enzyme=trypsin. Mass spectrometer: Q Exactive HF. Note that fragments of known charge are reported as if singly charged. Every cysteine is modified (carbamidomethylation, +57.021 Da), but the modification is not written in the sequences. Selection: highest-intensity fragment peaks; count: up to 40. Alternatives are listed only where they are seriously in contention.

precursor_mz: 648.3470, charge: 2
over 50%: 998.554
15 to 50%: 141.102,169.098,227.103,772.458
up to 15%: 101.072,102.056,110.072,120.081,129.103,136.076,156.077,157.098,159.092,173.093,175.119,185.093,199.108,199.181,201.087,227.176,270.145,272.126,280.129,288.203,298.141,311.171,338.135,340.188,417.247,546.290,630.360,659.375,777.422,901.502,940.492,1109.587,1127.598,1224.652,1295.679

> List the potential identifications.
{"APEPELIEELR": "near certain, 99%"}

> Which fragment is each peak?
y8 (998.55); b2 (169.10); internal PE (227.10); a2 (141.10); y6 (772.46); y9 (1127.60); y5 (659.38); internal PE-CO (199.11); immonium E (102.06); y4 (546.29); y7 (901.50); b3 (298.14); y1 (175.12); y2 (288.20); internal PEL (340.19); y9-H2O (1109.59); y3 (417.25); internal LI-CO (199.18); y10 (1224.65); b3-H2O (280.13); a3 (270.15); internal LI (227.18)

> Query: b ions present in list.
b2 and b3.

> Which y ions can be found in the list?
y1, y2, y3, y4, y5, y6, y7, y8, y9 and y10.

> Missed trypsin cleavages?
None were missed.